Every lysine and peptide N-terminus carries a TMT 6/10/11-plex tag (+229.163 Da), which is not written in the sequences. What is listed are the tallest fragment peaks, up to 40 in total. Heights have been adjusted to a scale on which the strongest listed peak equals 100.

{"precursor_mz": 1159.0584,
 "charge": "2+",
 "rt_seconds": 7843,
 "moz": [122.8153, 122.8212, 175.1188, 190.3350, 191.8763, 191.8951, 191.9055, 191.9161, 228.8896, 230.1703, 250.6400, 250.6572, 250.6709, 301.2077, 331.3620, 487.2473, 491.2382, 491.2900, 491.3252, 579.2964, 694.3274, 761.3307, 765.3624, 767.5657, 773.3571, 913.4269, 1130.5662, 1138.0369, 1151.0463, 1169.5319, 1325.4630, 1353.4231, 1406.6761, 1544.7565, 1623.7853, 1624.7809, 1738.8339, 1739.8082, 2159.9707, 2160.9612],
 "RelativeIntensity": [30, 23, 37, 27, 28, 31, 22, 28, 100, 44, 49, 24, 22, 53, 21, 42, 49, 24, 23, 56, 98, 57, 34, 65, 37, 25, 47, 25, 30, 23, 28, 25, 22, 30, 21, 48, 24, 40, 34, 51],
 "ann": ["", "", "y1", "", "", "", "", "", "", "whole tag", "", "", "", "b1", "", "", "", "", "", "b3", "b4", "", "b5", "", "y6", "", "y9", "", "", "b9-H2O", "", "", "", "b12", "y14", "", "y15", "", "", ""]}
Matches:
  AYDDAFSSTPFIGYNTYR | 90%
Formula: C104[13C]4H150N23[15N]O33
Theoretical neutral mass: 2316.0902 Da
Mass error: +5.2 ppm
Cleavages seen: 7 of 17
Measured neutral mass: 2316.102 Da
Order not fixed by the main ion series: Y2-D3, F6-T9, P10-I12, G13-Y17

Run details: Sampled organism(s): Lacticaseibacillus rhamnosus. Recorded for this sample: strain: BS-Pro-8 (KCTC 15876BP); material: bacterial vesicles (extracellular vesicles and cell-derived vesicles, pooled); method: TMT 6-plex, nano-LC C18, Orbitrap Exploris 480; tmt channels: extracellular vesicles and cell-derived vesicles. The sample was digested using trypsin. Precursors were fragmented using HCD.